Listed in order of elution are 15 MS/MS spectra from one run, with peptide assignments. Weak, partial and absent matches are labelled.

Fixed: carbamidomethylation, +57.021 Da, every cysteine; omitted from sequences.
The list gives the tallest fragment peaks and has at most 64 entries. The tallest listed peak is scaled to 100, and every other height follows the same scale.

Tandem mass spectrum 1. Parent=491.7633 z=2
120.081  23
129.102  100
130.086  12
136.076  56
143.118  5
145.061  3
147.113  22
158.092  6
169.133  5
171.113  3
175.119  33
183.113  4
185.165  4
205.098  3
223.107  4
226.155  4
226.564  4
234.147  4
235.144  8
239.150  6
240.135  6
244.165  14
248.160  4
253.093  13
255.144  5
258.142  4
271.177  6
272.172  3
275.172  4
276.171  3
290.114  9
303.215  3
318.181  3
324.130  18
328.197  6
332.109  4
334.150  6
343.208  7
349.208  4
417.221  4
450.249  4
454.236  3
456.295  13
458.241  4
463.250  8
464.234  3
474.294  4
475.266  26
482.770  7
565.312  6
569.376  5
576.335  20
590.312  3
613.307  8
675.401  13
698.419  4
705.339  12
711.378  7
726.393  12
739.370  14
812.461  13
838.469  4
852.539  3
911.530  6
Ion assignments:
y1 +K 147.11
y2 +T 248.16
y3 +T 349.21
y4 +N 463.25
y5 +I 576.34
y6 +V 675.40
y7 +Y 838.47
b2 +GS 145.06
y1-H2O 129.10
y1-NH3 130.09
b3-H2O 290.11
imm Y 136.08
Proposed peptide: GSYVINTTK
Reliability: 99%
Alternatives: -
Mods: none
Elemental formula: C43H71N11O15
Explained intensity: 40%
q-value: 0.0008

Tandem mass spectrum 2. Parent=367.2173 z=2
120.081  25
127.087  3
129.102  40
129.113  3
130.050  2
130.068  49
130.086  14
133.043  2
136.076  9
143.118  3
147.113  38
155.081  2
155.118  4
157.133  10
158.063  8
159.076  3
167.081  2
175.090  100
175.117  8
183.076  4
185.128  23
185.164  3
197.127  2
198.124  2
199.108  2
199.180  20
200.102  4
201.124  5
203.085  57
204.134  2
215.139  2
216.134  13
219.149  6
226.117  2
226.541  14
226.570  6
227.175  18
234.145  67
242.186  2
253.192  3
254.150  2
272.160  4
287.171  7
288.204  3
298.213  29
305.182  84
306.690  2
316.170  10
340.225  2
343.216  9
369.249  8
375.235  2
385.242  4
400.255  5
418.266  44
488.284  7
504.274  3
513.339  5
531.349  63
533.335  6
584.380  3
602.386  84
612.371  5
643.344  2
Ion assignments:
y1 +K 147.11
y2 +S 234.15
y3 +A 305.18
y4 +I 418.27
y5 +L 531.35
y6 +A 602.39
b2 +MA 203.09
b3 +L 316.17
y1-H2O 129.10
y1-NH3 130.09
y2-H2O 216.13
y3-H2O 287.17
y4-H2O 400.26
y4-NH3(2+) 201.12
y5-H2O 513.34
y6-H2O 584.38
a2 175.09
internal-AL-CO 157.13
internal-AS 159.08
internal-AL 185.13
internal-LI-CO 199.18
internal-LI 227.18
internal-IAS-H2O 254.15
internal-IAS 272.16
internal-ALI 298.21
internal-ALIA 369.25
internal-LIAS 385.24
Proposed peptide: MALIASK
Reliability: 99%
Alternatives: -
Mods: none
Elemental formula: C32H60N8O9S
Explained intensity: 78%
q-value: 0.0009

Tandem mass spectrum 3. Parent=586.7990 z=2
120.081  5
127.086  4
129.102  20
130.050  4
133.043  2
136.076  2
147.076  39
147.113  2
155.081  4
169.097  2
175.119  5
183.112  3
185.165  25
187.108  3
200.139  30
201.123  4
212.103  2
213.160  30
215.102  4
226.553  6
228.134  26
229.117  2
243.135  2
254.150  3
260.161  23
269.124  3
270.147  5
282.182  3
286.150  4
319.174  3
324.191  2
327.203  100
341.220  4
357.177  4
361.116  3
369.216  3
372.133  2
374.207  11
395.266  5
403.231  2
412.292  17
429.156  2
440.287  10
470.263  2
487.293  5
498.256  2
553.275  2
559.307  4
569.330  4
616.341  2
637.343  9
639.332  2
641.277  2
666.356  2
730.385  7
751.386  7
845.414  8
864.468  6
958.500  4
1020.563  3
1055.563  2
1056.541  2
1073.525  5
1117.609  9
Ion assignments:
y1 +R 175.12
y4 +IAQ 487.29
y5 +E 616.34
y6 +N 730.39
y7 +D 845.41
y8 +L 958.50
y9 +D 1073.53
b2 +VD 215.10
y2-NH3 286.15
y6-NH3(2+) 357.18
a2 187.11
Proposed peptide: VDLDNEIAQR
Reliability: 90%
Alternatives: -
Mods: none
Elemental formula: C48H81N15O19
Explained intensity: 10%
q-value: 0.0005

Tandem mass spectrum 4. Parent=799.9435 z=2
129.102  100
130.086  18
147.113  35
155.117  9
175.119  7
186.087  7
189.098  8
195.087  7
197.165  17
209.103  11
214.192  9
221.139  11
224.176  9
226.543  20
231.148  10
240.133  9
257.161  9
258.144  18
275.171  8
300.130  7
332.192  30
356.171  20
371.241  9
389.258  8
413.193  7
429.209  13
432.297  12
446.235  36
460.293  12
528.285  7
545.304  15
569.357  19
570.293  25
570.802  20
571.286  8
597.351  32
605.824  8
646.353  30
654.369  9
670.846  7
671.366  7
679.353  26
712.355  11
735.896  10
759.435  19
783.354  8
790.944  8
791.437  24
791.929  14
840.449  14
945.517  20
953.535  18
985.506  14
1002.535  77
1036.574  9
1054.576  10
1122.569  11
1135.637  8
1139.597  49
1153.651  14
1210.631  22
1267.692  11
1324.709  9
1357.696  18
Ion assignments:
y1 +K 147.11
y2 +Q 275.17
y3 +G 332.19
y4 +N 446.24
y5 +V 545.30
y6 +T 646.35
y7 +L 759.44
y8 +W 945.52
y9 +G 1002.54
y10 +H 1139.60
y11 +A 1210.63
y11(2+) 605.82
y12 +F 1357.70
y12(2+) 679.35
y13(2+) +I 735.90
b3 +KIF 389.26
b4 +A 460.29
b5 +H 597.35
b6 +G 654.37
b7 +W 840.45
b8 +L 953.54
b9 +T 1054.58
b10 +V 1153.65
b11 +N 1267.69
b12 +G 1324.71
y1-H2O 129.10
y1-NH3 130.09
y2-H2O 257.16
y2-NH3 258.14
y4-NH3 429.21
y9-NH3 985.51
y10-NH3 1122.57
y12-NH3(2+) 670.85
b2-H2O 224.18
b3-H2O 371.24
b9-H2O 1036.57
b10-H2O 1135.64
a2 214.19
a4 432.30
a5 569.36
prec-H2O(2+) 790.94
prec-NH3(2+) 791.44
internal-GQ 186.09
internal-HG 195.09
internal-AH 209.10
internal-NGQ 300.13
internal-FAH 356.17
internal-FAHG 413.19
Proposed peptide: KIFAHGWLTVNGQK
Reliability: 99%
Alternatives: -
Mods: none
Elemental formula: C75H115N21O18
Explained intensity: 82%
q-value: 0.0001

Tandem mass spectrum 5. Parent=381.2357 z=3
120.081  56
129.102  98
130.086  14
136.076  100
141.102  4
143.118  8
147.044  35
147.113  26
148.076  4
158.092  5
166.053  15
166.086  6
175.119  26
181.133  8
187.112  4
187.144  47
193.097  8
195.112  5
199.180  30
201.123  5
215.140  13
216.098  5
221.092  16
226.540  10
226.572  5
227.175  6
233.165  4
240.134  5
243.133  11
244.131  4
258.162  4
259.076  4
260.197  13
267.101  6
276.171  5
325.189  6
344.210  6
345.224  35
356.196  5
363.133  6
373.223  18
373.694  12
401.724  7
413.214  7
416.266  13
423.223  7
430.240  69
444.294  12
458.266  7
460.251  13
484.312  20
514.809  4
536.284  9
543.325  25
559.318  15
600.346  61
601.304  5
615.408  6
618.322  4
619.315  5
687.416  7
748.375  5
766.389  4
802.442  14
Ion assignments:
y1 +R 175.12
y3 +GI 345.22
y4 +V 444.29
y5 +D 559.32
y6 +K 687.42
y6(2+) 344.21
y7 +D 802.44
y7(2+) 401.72
y8(2+) +L 458.27
y9(2+) +L 514.81
b2 +LL 227.18
y1-NH3 158.09
a2 199.18
Proposed peptide: LLLDKDVGIR
Reliability: 99%
Alternatives: -
Mods: none
Elemental formula: C51H92N14O15
Explained intensity: 17%
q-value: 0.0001

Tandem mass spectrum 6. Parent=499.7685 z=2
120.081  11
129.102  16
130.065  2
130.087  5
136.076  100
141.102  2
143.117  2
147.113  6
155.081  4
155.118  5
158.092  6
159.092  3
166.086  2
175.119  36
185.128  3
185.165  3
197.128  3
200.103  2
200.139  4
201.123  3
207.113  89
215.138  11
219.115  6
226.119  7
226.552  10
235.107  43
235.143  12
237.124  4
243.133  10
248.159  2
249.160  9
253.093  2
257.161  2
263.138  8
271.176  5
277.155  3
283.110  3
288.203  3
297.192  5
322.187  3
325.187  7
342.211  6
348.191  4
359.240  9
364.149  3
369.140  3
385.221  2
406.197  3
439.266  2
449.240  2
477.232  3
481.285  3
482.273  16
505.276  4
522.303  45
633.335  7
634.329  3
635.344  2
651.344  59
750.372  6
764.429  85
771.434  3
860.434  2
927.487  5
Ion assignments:
y1 +R 175.12
y2 +L 288.20
y3 +A 359.24
y4 +Y 522.30
y5 +E 651.34
y6 +L 764.43
y7 +Y 927.49
b2 +AY 235.11
b3 +L 348.19
b4 +E 477.23
y1-NH3 158.09
y2-NH3 271.18
y3-NH3 342.21
y4-NH3 505.28
y5-H2O 633.34
a2 207.11
a4 449.24
internal-AL 185.13
internal-LE-CO 215.14
internal-LE 243.13
internal-YL-CO 249.16
internal-YL 277.16
internal-EYA 364.15
internal-YLE 406.20
imm Y 136.08
Proposed peptide: AYLEYALR
Reliability: 99%
Alternatives: -
Mods: none
Elemental formula: C47H71N11O13
Explained intensity: 75%
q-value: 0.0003

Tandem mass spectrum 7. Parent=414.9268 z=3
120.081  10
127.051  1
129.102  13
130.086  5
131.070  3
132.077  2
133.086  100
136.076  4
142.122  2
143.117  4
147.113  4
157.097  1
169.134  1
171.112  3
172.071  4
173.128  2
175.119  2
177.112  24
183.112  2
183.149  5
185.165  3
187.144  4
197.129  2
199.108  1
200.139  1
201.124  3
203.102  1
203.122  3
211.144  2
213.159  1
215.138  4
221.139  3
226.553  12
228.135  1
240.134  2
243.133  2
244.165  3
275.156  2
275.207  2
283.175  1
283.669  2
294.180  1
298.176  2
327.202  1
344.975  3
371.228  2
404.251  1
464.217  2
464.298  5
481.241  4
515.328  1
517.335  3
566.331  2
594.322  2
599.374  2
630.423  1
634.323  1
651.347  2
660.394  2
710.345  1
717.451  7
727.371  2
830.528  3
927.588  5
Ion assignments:
y1 +K 147.11
y2 +K 275.21
y3 +E 404.25
y4 +L 517.34
y5 +I 630.42
y6 +S 717.45
y7 +I 830.53
y8 +P 927.59
y8(2+) 464.30
b2 +IT 215.14
y1-H2O 129.10
y1-NH3 130.09
b2-H2O 197.13
b3-H2O 298.18
a2 187.14
Proposed peptide: ITTPISILEKK
Reliability: 99%
Alternatives: -
Mods: none
Elemental formula: C57H103N13O17
Explained intensity: 20%
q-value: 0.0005

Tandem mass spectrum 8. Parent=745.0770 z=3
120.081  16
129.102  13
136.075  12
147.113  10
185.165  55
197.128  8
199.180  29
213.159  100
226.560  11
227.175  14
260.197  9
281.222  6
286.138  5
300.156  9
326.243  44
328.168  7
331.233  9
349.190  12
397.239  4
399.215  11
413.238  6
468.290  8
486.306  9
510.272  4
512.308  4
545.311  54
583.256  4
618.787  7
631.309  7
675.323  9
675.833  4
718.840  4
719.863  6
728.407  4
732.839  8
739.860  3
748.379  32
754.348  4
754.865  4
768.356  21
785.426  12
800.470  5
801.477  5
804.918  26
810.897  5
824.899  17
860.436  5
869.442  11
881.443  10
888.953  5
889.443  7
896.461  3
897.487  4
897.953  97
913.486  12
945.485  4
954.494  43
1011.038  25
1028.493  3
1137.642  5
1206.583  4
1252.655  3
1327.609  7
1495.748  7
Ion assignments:
y1 +K 147.11
y2 +I 260.20
y3 +A 331.23
y4 +H 468.29
y10 1137.64
y11 +D 1252.66
y13(2+) +GE 719.86
y14 +G 1495.75
y14(2+) 748.38
y15(2+) +I 804.92
y16(2+) +E 869.44
y17(2+) +G 897.95
y18(2+) +I 954.49
y19(2+) +L 1011.04
b2 +VL 213.16
b3 +L 326.24
y1-H2O 129.10
y14-NH3(2+) 739.86
y16-H2O(2+) 860.44
y17-H2O(2+) 888.95
y17-NH3(2+) 889.44
y18-H2O(2+) 945.49
a2 185.17
internal-LL-CO 199.18
internal-LL 227.18
internal-GVE 286.14
internal-IGE 300.16
internal-LIGE 413.24
Proposed peptide: VLLIGEIGGEDEVRGVEHAIK
Reliability: 50%
Alternatives: VLLIGEIGGEDEVRGVEHALK (prob. 50%)
Leucine and isoleucine cannot be told apart here.

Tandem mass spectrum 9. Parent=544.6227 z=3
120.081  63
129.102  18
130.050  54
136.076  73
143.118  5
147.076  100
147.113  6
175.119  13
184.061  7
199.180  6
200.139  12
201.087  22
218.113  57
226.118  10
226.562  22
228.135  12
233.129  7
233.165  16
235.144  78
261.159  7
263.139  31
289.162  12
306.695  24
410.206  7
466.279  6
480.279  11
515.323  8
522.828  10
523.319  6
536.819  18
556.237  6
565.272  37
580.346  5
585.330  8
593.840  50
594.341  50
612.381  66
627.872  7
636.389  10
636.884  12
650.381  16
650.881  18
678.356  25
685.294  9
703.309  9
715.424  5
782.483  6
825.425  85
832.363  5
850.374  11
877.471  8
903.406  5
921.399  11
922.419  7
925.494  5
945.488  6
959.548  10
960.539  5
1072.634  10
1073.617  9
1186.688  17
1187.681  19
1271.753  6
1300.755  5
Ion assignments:
y1 +R 175.12
y4 +QVL 515.32
y5 +P 612.38
y5(2+) 306.70
y7 +AV 782.48
b5 556.24
b6 +F 703.31
b7 +F 850.37
b8 +A 921.40
b6-H2O 685.29
b7-H2O 832.36
b8-H2O 903.41
imm F 120.08
Proposed peptide: SHTETFFAVPQVLR
Reliability: 99%
Alternatives: -
Mods: none
Elemental formula: C75H114N20O21
Explained intensity: 18%
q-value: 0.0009
Likely also present: YVFIFENR, 2+, precursor 544.28. Ions: b2 263.14, y2 289.16, b3 410.21, y4 565.27, y5 678.36, y6 825.43

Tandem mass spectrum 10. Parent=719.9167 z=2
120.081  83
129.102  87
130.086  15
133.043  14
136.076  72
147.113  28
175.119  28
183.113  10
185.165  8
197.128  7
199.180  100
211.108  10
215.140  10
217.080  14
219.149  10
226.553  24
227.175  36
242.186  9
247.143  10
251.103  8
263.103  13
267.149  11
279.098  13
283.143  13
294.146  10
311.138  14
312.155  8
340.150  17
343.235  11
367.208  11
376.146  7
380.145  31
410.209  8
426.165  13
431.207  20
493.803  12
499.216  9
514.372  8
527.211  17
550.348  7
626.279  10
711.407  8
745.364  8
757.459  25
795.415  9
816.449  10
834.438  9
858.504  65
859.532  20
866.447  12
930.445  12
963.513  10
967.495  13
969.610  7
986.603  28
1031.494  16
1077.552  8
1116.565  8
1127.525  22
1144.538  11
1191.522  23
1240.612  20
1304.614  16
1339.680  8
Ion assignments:
y1 +R 175.12
y4 +LLL 514.37
y6 +NE 757.46
y7 +T 858.50
y8 +K 986.60
y8(2+) 493.80
y9(2+) +L 550.35
b2 +[-17.0265]-QV 211.11
b3 +E 340.15
a2 183.11
a3 312.16
prec-NH3(2+) 711.41
Proposed peptide: [-17.0265]-QVELKTNELLLR
Reliability: 99%
Alternatives: -
Mods: cyclisation to pyroglutamate on the N-terminus
Elemental formula: C64H111N17O20
Explained intensity: 19%
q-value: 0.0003
Likely also present: LLTDYFVICTANSNIHM[+15.9949]K, 3+, precursor 719.36. Ions: y1 147.11, b2 227.18, y2 294.15, y3 431.21, y6 745.36, y8 930.45, y9 1031.49, y10 1191.52, y11 1304.61

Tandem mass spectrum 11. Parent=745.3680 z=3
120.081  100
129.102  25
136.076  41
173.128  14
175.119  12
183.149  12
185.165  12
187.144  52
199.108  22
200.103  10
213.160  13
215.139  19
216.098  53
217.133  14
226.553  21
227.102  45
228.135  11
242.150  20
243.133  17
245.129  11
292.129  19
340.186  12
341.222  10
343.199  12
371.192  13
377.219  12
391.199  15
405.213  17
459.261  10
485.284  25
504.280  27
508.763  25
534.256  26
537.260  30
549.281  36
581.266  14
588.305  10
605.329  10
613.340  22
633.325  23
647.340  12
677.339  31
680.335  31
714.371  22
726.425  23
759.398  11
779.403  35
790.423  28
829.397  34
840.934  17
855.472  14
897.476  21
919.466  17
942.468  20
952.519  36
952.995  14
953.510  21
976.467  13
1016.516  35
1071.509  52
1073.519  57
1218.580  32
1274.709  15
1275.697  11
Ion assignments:
y1 +R 175.12
y5 549.28
y6 +Q 677.34
y7 +L 790.42
y8 +E 919.47
y9 +P 1016.52
y9(2+) 508.76
b6 581.27
b7 +V 680.34
b8 +V 779.40
b9 +Y 942.47
b10 +E 1071.51
b11 +F 1218.58
y5-CH4SO 485.28
y6-CH4SO 613.34
y7-CH4SO 726.43
y8-CH4SO 855.47
y9-CH4SO 952.52
y19-NH3(2+) 1073.52
internal-PEL 340.19
internal-ELQ 371.19
imm F 120.08
imm Y 136.08
Proposed peptide: ADIGSHVVYEFPELQGIM[+15.9949]GR
Reliability: 99%
Alternatives: -
Mods: oxidation on M18
Elemental formula: C99H152N26O31S
Explained intensity: 48%
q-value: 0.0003

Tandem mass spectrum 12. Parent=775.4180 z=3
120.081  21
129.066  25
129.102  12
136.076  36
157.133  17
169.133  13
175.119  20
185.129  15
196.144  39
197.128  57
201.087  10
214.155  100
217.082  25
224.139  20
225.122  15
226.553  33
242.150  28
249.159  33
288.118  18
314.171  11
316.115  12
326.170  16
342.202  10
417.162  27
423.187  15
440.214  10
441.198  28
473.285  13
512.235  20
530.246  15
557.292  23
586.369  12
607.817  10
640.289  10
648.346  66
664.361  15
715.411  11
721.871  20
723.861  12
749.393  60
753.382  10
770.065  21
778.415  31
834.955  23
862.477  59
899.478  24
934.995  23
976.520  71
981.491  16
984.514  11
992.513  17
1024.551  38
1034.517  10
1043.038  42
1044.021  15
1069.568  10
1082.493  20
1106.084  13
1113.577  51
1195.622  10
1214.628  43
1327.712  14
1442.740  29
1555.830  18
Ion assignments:
y1 +R 175.12
y4 +LQG 473.29
y5 +I 586.37
y6 +E 715.41
y7 +F 862.48
y17(3+) 664.36
y18(2+) +G 1024.55
y19(2+) +Y 1106.08
b6-NH3 749.39
a2 249.16
imm F 120.08
imm Y 136.08
Proposed peptide: LYGYIRPVLSNGEFEILQGR
Reliability: 90%
Alternatives: -
Mods: none
Elemental formula: C107H166N28O30
Explained intensity: 21%
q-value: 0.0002
Likely also present: QITDAEIIDLTHNITPYNVR, 3+, precursor 776.07. Ions: b2 242.15, y5 648.35, y8 976.52, y9 1113.58, y10 1214.63, y11 1327.71, y12 1442.74, y13 1555.83

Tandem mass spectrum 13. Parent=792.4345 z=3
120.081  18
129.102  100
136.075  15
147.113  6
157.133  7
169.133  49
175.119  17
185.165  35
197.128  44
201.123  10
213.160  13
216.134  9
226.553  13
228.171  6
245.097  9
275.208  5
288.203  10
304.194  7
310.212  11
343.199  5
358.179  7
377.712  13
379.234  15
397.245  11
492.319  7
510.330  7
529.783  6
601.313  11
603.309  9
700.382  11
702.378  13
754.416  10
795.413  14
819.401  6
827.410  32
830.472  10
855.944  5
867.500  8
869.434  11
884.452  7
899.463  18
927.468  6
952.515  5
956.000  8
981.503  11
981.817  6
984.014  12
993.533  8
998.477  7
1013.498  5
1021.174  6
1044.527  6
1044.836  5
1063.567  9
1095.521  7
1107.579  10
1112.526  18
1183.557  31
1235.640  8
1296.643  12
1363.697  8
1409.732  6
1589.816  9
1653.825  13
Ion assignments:
y1 +K 147.11
y2 +K 275.21
y7 869.43
y8 +E 998.48
y9 +N 1112.53
y10 +A 1183.56
y11 +L 1296.64
y12 +L 1409.73
y14 +PM[+15.9949] 1653.83
y14(2+) 827.41
y16(2+) +SL 927.47
y17(2+) +I 984.01
b2 +IV 213.16
b3 +P 310.21
y1-H2O 129.10
y14-CH4SO 1589.82
y14-CH4SO(2+) 795.41
a2 185.17
internal-LPM[+15.9949] 358.18
internal-PVIS 397.25
internal-PVISL 510.33
imm Y 136.08
Proposed peptide: IVPVISLPM[+15.9949]LLANESNTEYKK
Reliability: 99%
Alternatives: -
Mods: oxidation on M9
Elemental formula: C107H179N25O33S
Explained intensity: 46%
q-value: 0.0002

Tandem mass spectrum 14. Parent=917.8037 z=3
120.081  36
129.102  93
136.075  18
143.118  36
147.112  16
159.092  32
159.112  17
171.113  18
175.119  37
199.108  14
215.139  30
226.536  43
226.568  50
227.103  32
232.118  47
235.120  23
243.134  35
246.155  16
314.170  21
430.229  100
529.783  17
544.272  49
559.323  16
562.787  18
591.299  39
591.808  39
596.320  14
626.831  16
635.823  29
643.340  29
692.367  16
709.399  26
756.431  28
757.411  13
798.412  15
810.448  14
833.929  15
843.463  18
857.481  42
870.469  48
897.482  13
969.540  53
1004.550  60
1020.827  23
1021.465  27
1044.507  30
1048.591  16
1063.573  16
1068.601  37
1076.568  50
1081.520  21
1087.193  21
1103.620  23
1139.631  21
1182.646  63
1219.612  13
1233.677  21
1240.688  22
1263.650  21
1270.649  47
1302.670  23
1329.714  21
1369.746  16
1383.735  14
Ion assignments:
y1 +R 175.12
y2 +A 246.16
y5 +AIE 559.32
y8 +GQL 857.48
y9 +F 1004.55
y10 +V 1103.62
y11 +C 1263.65
b10 1076.57
b12 +PE 1302.67
b10-H2O(2+) 529.78
internal-AIE 314.17
imm F 120.08
imm Y 136.08
imm W 159.09
Proposed peptide: AYLRGETITAPEWCVFGQLAIEAR
Reliability: 90%
Alternatives: -
Mods: only the fixed ones
Elemental formula: C124H191N33O36S
Explained intensity: 22%
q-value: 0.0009
Likely also present: HPVYVLTSSGTGALETAVVNLVNPGEK, 3+, precursor 918.16. Ions: y1 147.11, b2 235.12, y4 430.23, y5 544.27, b5 596.32, y6 643.34, b6 709.40, b7 810.45, y8 870.47, b8 897.48, y9 969.54, y10 1068.60, y12 1240.69, b13 1270.65

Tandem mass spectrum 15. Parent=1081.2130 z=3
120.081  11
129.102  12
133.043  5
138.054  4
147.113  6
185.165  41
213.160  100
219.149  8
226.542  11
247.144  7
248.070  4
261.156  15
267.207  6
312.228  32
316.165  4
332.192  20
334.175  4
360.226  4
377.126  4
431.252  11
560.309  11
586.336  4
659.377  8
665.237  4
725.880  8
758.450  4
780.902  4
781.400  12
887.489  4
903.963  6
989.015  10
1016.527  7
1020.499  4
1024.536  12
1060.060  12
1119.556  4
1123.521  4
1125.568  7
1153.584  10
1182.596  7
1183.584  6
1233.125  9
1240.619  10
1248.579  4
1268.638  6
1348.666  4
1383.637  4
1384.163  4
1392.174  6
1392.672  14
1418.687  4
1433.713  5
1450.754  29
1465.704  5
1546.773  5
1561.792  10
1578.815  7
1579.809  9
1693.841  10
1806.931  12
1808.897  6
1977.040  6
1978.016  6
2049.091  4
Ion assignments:
y1 +K 147.11
y2 +N 261.16
y3 +A 332.19
y5 +EV 560.31
y6 +V 659.38
y8 +EV 887.49
y9 +E 1016.53
y10 +H 1153.58
y11 +S 1240.62
y13 +PL 1450.75
y13(2+) 725.88
y14 +Q 1578.82
y15 +D 1693.84
y16 +L 1806.93
y16(2+) 903.96
y18 +GI 1977.04
y18(2+) 989.02
y19(2+) +A 1024.54
y20(2+) +A 1060.06
y21(2+) +M 1125.57
y22(2+) +N 1182.60
y23(2+) +T 1233.13
y24(2+) +A 1268.64
y25(2+) +C 1348.67
y26(2+) +S 1392.17
y27(2+) +F 1465.70
b2 +VL 213.16
b3 +V 312.23
b10 1123.52
y1-H2O 129.10
y14-NH3 1561.79
y14-H2O(2+) 780.90
y14-NH3(2+) 781.40
b12-NH3 1248.58
b14-NH3 1418.69
a2 185.17
internal-VF-CO 219.15
internal-VF 247.14
internal-SC 248.07
internal-VFS-H2O 316.17
internal-VFS 334.18
internal-LVF 360.23
imm F 120.08
imm C(cam) 133.04
y26(2+) isotope 1392.67
y14 isotope 1579.81
Proposed peptide: VLVFSCATNMAAGILDQPLSHEEVVEVANK
Reliability: 99%
Alternatives: -
Mods: only the fixed ones
Elemental formula: C141H229N37O46S2
Explained intensity: 85%
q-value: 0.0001

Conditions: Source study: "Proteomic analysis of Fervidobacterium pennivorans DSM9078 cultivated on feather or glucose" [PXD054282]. Biological source: Fervidobacterium pennivorans DSM 9078. Conditions of this sample: strain: DSM 9078; genome: CP003260. Enzyme: trypsin. Recorded on Orbitrap Exploris 480.